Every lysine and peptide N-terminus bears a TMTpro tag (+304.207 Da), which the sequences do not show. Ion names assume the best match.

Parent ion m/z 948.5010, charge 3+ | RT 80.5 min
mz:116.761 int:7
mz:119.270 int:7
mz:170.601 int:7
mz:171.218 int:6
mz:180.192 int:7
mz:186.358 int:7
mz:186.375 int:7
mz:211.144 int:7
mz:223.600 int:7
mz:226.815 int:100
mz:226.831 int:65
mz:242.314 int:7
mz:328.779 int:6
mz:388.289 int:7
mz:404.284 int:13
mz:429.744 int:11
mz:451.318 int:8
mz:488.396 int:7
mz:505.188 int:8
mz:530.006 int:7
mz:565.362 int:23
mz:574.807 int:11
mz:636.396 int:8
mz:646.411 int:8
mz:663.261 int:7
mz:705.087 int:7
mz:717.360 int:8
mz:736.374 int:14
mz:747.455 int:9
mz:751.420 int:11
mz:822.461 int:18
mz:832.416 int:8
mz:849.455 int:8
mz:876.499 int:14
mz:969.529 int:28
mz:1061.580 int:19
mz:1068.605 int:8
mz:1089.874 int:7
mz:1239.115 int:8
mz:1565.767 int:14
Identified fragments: 969.529 -> y6 | 565.362 -> y2 | 1061.580 -> b7 | 822.461 -> y5 | 1565.767 -> b12 | 876.499 -> b5 | 404.284 -> b1 | 751.420 -> y4 | 747.455 -> b4 | 646.411 -> b3 | 636.396 -> y3 | 451.318 -> y1 | 1068.605 -> y7
Match: VLETEANSSTDNPLVFADANK (confident)
Formula: C111[13C]14H201N27[15N]4O43 | Precursor error: -1.2 ppm | Matched intensity: 34% | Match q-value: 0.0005 | Protein: Histidine ammonia-lyase (hutH, Q6MJM1) | Protein positions: 303-323 | Precursor neutral mass: 2842.481 Da

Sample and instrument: Organism(s): Bdellovibrio bacteriovorus HD100. Experimental condition: strain: HD100 and K-12 MG1655; material: cell pellet; genotype: wild type; medium: Ca/HEPES buffer. Enzyme used for proteolysis: trypsin. Acquisition instrument: Orbitrap Fusion Lumos.